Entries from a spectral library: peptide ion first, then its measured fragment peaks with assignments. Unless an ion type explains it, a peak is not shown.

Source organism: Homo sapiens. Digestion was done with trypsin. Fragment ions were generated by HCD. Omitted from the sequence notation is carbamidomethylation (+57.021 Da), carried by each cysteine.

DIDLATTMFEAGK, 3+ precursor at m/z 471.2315
102.0559/14 [imm. E] 104.0537/19 [imm. M] 120.0815/59 [imm. F] 129.1029/23 [y1-18] 130.0869/15 [y1-17]
147.1139/24 [y1] 187.1079/3 [y2-17] 201.1243/100 [a2] 204.1355/15 [y2] 229.1192/35 [b2]
249.1249/4 [FE-28 internal] 275.1719/19 [y3] 277.1195/9 [FE internal] 344.1461/14 [b3] 348.1553/3 [FEA internal]
404.2147/11 [y4] 533.2762/2 [y5-18] 551.2850/28 [y5] 682.3246/9 [y6] 783.3683/8 [y7]
Assignment confidence: 0.99

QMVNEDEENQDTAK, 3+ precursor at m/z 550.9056
102.0558/100 [imm. E] 129.1026/25 [y1-18] 130.0869/10 [y1-17] 147.1136/49 [y1] 218.1503/20 [y2]
232.1121/9 [a2] 260.1067/28 [b2] 319.1980/28 [y3] 341.1643/9 [b3-18] 342.1488/7 [b3-17]
359.1757/28 [b3] 434.2261/39 [y4] 455.2077/19 [b4-18] 473.2196/17 [b4] 545.2595/17 [y5-17]
562.2820/24 [y5] 584.2513/19 [b5-18] 585.2349/25 [b5-17] 602.2636/10 [b5] 659.2966/17 [y6-17]
676.3287/73 [y6] 699.2742/27 [b6-18] 700.2660/7 [b6-17] 717.2826/17 [b6] 788.3383/8 [y7-17]
805.3666/28 [y7] 934.4008/15 [y8]
Assignment confidence: 0.99